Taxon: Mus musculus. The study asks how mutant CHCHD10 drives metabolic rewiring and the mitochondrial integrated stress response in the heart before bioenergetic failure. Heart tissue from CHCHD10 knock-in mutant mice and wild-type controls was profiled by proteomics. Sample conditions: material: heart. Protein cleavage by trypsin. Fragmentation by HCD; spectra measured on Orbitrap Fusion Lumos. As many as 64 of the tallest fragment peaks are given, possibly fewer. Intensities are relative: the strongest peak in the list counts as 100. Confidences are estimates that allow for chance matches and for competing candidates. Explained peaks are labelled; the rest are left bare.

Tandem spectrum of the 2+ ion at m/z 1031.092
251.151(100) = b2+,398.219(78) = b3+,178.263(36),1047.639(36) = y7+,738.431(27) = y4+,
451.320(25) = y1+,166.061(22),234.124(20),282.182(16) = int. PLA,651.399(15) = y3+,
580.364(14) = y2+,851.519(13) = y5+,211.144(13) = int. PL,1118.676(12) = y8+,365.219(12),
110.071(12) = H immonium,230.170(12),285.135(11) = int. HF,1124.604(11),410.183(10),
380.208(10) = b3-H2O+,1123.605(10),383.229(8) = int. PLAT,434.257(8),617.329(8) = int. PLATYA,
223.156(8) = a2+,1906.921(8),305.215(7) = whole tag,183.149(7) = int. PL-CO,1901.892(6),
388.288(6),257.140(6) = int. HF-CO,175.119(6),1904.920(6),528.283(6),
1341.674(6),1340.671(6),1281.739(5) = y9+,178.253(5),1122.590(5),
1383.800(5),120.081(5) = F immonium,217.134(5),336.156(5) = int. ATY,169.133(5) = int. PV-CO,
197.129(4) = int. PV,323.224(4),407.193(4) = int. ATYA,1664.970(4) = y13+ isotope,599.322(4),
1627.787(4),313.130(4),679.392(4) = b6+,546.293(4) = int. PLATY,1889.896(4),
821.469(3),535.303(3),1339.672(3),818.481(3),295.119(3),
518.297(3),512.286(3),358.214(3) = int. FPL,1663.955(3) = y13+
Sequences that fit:
1. IHFPLATYAPVISAEK[TMTpro]	0.99
Elemental formula: C92[13C]7H154N20[15N]2O25 | Calculated mass: 2060.1631 Da | Share of listed intensity explained: 65% | Bond coverage: 11 of 15 | Stretches of unproven order: I1-H2, P4-A6, P10-V11